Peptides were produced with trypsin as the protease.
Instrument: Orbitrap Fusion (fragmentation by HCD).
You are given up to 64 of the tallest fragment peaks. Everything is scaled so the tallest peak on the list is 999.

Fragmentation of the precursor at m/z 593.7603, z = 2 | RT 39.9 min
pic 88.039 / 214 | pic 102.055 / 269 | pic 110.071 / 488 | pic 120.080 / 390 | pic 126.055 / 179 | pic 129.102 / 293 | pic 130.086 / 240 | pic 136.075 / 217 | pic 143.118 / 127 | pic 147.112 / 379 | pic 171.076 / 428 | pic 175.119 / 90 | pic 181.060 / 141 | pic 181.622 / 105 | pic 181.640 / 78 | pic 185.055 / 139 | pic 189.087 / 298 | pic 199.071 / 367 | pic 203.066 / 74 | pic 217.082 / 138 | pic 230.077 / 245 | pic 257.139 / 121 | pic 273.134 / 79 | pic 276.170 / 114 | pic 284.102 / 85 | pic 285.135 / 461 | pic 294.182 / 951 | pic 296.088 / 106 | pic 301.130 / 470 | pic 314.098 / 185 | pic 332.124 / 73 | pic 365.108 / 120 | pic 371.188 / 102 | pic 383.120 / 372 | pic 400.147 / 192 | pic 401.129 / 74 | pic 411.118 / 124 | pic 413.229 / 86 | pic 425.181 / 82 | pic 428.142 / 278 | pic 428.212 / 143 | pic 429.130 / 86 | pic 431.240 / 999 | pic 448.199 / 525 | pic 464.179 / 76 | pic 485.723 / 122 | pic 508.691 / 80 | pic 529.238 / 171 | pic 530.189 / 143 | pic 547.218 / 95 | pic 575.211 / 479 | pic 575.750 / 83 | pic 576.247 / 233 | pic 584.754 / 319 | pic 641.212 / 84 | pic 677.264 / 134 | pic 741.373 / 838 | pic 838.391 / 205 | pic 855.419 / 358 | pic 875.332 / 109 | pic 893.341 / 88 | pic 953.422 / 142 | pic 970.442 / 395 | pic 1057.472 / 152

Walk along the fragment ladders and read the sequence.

The precursor appears at m/z 593.7603 with charge 2+; its neutral mass is 1185.506 Da.

Stepping through the y ions from the C-terminus, beginning from water plus a proton (19.018):
y1 147.112: +128.094 = K
y2 294.182: +147.070 = F
y3 431.240: +137.058 = H
y5 741.373: +310.133 = a gap that could be F + Y
y6 855.419: +114.046 = N
y7 970.442: +115.023 = D
y8 1057.472: +87.030 = S
What remains between the final y ion and the whole peptide (MH+)? 129.04 = E

Take a proton (1.007) as the start and read the b series from the N-terminus:
b2 217.082: +216.075 = a gap that could be C + L/I, or D + T, or E + S
b? 893.341: +676.259 = an open gap
Taking water and the last b ion from MH+ leaves 275.16 = a gap that could be F + K

Result: ESDN[310.133]HFK, incomplete where a mass is shown.

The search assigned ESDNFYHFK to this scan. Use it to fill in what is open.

310.133: FY, 310.132 by calculation
Whole peptide: calculated 1185.509 Da, measured 1185.506.

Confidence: 0.99
Ions assigned: 88.039 = imm D | 102.055 = a(1) | 110.071 = imm H | 120.080 = imm F | 129.102 = y(1)-18 | 130.086 = y(1)-17 | 136.075 = imm Y | 147.112 = y(1) | 185.055 = int SD-18 | 189.087 = a(2) | 199.071 = b(2)-18 | 203.066 = int SD | 217.082 = b(2) | 230.077 = int DN | 257.139 = int HF-28 | 273.134 = int YH-28 | 276.170 = y(2)-18 | 285.135 = int HF | 294.182 = y(2) | 301.130 = int YH | 314.098 = b(3)-18 | 371.188 = y(5)^2+ | 413.229 = y(3)-18 | 425.181 = int NFY | 428.142 = b(4)-18 | 428.212 = y(6)^2+ | 429.130 = b(4)-17 | 431.240 = y(3) | 448.199 = int FYH | 464.179 = int SDNF | 485.723 = y(7)^2+ | 529.238 = y(8)^2+ | 575.211 = b(5)-18 | 584.754 = prec-18^2+ | 741.373 = y(5) | 838.391 = y(6)-17 | 855.419 = y(6) | 875.332 = b(7)-18 | 893.341 = b(7) | 953.422 = y(7)-17 | 970.442 = y(7) | 1057.472 = y(8)